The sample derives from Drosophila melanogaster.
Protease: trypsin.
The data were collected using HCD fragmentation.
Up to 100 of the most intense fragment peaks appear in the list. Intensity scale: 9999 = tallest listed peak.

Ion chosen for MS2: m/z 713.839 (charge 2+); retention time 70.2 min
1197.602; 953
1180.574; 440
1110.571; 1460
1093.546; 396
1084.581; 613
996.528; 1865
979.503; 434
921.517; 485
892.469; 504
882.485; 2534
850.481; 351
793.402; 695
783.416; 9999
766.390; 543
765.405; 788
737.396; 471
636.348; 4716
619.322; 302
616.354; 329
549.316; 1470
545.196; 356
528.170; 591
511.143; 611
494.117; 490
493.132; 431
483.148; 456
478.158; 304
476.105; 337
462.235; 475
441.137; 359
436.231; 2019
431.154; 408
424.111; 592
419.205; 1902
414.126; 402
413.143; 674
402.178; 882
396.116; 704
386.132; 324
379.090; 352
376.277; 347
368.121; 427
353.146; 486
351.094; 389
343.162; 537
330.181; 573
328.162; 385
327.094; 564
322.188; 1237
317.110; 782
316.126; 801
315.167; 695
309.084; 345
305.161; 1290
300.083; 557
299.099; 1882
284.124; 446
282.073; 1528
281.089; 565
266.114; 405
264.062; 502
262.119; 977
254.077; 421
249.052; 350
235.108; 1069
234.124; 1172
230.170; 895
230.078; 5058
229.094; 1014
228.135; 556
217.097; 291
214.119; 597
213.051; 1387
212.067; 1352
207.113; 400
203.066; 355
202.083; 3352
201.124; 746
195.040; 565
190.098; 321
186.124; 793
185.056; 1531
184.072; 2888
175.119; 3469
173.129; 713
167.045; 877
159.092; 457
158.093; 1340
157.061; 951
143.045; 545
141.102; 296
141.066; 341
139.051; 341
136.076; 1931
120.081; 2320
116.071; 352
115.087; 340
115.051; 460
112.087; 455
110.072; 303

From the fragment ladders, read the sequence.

The neutral mass of the precursor (m/z 713.839, 2+) is 1425.663 Da.

y ladder, starting at 19.018 for water plus a proton, read from the C-terminus:
y1 175.119: +156.101 = R
y2 322.188: +147.069 = F
y3 436.231: +114.043 = N
y4 549.316: +113.085 = L/I
y5 636.348: +87.032 = S
y6 783.416: +147.068 = F
y7 882.485: +99.069 = V
y8 996.528: +114.043 = N
y9 1110.571: +114.043 = N
y10 1197.602: +87.031 = S
MH+ exceeds the last y ion by 229.07, corresponding to a gap that could be D + N

b ions in order from the N-terminus, measured from a proton (1.007):
b2 230.078: +229.071 = a gap that could be D + N
b3 317.110: +87.032 = S
b4 431.154: +114.044 = N
b5 545.196: +114.042 = N

The steps fix {229.071}SNNVFSLNFR, where a mass stands for residues that they leave open. L = Leu or Ile.

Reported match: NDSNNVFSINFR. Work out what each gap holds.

Gap 229.071 -> ND (229.070)
Peptide mass: 1425.664 Da (calculated).

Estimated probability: 0.99
Annotated peaks:
175.119	y1 +R
322.188	y2 +F
436.231	y3 +N
549.316	y4 +I
636.348	y5 +S
783.416	y6 +F
882.485	y7 +V
996.528	y8 +N
1110.571	y9 +N
1197.602	y10 +S
230.078	b2 +ND
317.110	b3 +S
431.154	b4 +N
545.196	b5 +N
158.093	y1-NH3
305.161	y2-NH3
419.205	y3-NH3
619.322	y5-NH3
765.405	y6-H2O
766.390	y6-NH3
979.503	y8-NH3
1093.546	y9-NH3
1180.574	y10-NH3
212.067	b2-H2O
213.051	b2-NH3
299.099	b3-H2O
300.083	b3-NH3
413.143	b4-H2O
414.126	b4-NH3
528.170	b5-NH3
202.083	a2
173.129	int SI-CO
185.056	int DS-H2O
186.124	int NV-CO
201.124	int SI
203.066	int DS
207.113	int FS-CO
214.119	int NV
217.097	int FS-H2O
228.135	int IN
229.094	int NN
234.124	int NF-CO
235.108	int FS
262.119	int NF
315.167	int SIN
316.126	int SNN
328.162	int NNV
462.235	int FSIN
112.087	immonium R-NH3
120.081	immonium F